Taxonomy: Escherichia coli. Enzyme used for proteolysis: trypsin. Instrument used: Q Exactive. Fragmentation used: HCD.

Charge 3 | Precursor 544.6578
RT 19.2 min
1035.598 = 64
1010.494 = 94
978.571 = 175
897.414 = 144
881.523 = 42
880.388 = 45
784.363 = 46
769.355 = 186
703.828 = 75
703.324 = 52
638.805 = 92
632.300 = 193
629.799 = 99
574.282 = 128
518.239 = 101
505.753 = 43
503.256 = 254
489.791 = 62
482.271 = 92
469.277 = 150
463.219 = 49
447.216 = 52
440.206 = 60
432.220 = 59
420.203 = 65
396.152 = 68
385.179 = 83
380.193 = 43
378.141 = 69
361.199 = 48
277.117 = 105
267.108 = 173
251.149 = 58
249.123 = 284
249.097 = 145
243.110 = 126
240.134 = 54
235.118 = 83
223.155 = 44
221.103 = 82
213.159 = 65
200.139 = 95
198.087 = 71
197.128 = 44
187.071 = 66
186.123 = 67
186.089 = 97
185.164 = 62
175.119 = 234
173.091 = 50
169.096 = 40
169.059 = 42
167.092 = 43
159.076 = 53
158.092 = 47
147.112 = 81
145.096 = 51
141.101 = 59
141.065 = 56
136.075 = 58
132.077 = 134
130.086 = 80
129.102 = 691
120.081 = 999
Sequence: GQVLAK[+57.0215]PGTIKPHTK, 0.20 / [+57.0215]-GQVLAKPGTIKPHTK, 0.15
The site of the modification is ambiguous.
Neutral mass: 1630.952 Da
Assigned peaks (top candidate): 129.102 -> y1-H2O, 130.086 -> y1-NH3, 147.112 -> y1, 158.092 -> a2, 169.059 -> b2-NH3, 186.089 -> b2, 469.277 -> b5, 482.271 -> y4, 489.791 -> y9++, 881.523 -> y8, 978.571 -> y9